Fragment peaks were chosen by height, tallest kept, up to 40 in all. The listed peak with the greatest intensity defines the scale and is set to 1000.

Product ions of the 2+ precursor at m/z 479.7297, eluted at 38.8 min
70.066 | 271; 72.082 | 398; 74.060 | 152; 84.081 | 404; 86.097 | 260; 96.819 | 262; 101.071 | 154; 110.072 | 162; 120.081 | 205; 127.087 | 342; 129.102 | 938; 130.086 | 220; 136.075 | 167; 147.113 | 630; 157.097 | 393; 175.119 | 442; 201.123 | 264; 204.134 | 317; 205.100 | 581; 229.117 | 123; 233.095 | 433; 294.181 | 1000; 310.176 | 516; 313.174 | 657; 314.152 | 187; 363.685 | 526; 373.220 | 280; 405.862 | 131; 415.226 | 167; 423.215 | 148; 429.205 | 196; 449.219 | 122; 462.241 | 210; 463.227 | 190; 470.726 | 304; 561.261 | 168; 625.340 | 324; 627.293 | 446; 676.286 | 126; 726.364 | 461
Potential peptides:
#1 TMVGH(cam)NSR - about even
Neutral mass: 957.445 Da
Peak assignments:
immonium V: 72.082
a(1): 74.060
immonium H: 110.072
y(1): 175.119
a(2): 205.100
b(2): 233.095
y(5)^2: 314.152
y(6)^2: 363.685
y(7)^2: 429.205
parent-H2O^2: 470.726
y(5): 627.293
y(6): 726.364

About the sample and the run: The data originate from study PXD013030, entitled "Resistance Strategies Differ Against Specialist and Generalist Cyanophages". Recorded for this sample: organism: Synechococcus; treatment: cyanophage infection. Digest: trypsin. The fragmentation method was HCD, and the measurements were made on Q Exactive.